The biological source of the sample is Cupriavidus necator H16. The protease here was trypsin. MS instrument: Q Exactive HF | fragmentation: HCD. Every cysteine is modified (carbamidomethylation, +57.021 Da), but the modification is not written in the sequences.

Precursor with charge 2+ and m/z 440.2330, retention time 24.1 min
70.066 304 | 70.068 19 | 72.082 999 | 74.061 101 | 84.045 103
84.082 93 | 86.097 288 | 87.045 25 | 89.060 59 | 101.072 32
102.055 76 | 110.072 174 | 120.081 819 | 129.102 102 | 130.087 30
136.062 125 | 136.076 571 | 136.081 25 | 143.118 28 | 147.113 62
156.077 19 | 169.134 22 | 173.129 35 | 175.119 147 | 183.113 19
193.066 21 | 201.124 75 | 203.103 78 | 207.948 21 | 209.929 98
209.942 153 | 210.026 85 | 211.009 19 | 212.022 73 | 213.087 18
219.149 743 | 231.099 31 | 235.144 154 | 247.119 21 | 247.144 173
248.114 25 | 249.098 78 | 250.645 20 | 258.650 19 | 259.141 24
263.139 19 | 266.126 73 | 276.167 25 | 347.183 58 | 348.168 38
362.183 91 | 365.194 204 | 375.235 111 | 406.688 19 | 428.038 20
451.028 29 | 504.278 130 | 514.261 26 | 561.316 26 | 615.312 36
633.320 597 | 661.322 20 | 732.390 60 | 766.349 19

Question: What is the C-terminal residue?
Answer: Arginine, i.e. R.

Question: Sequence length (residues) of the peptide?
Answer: A total of 7 residues.

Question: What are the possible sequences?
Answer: FVEEVTR
Confidence: high, 99%
Could also be: none close

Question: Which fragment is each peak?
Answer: 175.119 y1 +R; 276.167 y2 +T; 375.235 y3 +V; 504.278 y4 +E; 633.320 y5 +E; 732.390 y6 +V; 247.144 b2 +FV; 259.141 y2-NH3; 615.312 y5-H2O; 219.149 a2; 173.129 internal VT-CO; 183.113 internal VT-H2O; 201.124 internal VT; 72.082 imm(V); 74.061 imm(T); 84.045 imm(E-H2O); 102.055 imm(E); 120.081 imm(F)

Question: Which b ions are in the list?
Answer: b2.

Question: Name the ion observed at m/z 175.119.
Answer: Peak m/z 175.119 -> y1: the last residue (R), charge 1+.

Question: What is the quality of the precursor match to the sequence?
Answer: Calculation gives m/z 440.2322, hence an error of +1.9 ppm.